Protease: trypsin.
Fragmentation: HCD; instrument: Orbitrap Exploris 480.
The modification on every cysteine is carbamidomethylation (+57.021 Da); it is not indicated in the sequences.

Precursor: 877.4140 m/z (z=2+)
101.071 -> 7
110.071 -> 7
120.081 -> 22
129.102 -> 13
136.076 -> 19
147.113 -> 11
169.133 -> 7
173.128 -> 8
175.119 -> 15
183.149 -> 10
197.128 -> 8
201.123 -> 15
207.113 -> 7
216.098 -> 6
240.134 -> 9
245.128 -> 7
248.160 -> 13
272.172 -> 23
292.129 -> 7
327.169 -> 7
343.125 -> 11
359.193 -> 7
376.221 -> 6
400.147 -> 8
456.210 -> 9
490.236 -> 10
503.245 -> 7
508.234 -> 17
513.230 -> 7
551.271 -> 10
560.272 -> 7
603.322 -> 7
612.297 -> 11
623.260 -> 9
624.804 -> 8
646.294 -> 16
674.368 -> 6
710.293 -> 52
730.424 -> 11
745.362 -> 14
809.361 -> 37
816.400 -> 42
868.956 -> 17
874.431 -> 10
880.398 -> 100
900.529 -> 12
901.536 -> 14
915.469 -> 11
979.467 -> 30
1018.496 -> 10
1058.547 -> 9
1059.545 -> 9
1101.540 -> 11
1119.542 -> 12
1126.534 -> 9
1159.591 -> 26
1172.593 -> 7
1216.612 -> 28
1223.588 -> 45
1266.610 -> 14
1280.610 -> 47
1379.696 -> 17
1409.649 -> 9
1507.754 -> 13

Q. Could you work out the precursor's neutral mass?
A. Take the m/z, subtract 1.00728, multiply what remains by 2, and you get 1752.813 Da.

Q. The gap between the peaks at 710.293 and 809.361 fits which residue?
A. They sit 99.068 apart, and that matches valine (V) (residue mass 99.068).

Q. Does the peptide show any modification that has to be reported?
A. Yes; oxidation on M15.

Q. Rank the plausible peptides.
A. {"LSGSEGPFVAVSDWM[+15.9949]R": "99%"}

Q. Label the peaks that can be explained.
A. y1 = 175.119, y3 = 508.234, y4 = 623.260, y5 = 710.293, y6 = 809.361, y7 = 880.398, y8 = 979.467, y8++ = 490.236, y9 = 1126.534, y10 = 1223.588, y10++ = 612.297, y11 = 1280.610, y12 = 1409.649, b2 = 201.123, b9 = 874.431, y5-CH4SO = 646.294, y6-CH4SO = 745.362, y7-CH4SO = 816.400, y8-CH4SO = 915.469, y10-CH4SO = 1159.591, y11-CH4SO = 1216.612, b3-H2O = 240.134, b4-H2O = 327.169, b5-H2O = 456.210, b6-H2O = 513.230, a2 = 173.128, internal PF = 245.128, F immonium = 120.081

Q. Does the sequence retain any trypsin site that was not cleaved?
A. The peptide contains none.